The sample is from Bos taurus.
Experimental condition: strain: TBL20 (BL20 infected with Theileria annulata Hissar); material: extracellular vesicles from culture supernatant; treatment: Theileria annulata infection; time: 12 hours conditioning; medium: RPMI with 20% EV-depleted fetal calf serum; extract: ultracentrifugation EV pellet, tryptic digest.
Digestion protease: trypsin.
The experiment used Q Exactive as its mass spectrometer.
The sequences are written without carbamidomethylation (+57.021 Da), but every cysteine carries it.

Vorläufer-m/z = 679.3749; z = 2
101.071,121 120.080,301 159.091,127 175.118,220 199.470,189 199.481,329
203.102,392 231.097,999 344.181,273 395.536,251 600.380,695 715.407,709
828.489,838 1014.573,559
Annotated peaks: {"175.118": "y1+", "600.380": "y6+", "715.407": "y7+", "828.489": "y8+", "1014.573": "y9+", "231.097": "b2+", "344.181": "b3+", "203.102": "a2+", "159.091": "imm W"}
Candidates: {"TELWLDGALLAR": "almost certain, 99%"}
Modifications: none | Monoisotopic mass: 1356.7402 Da | Backbone bonds with an ion: 6 of 11 | Measured neutral mass: 1356.735 Da | Order taken from the database: T1-E2, G7-A11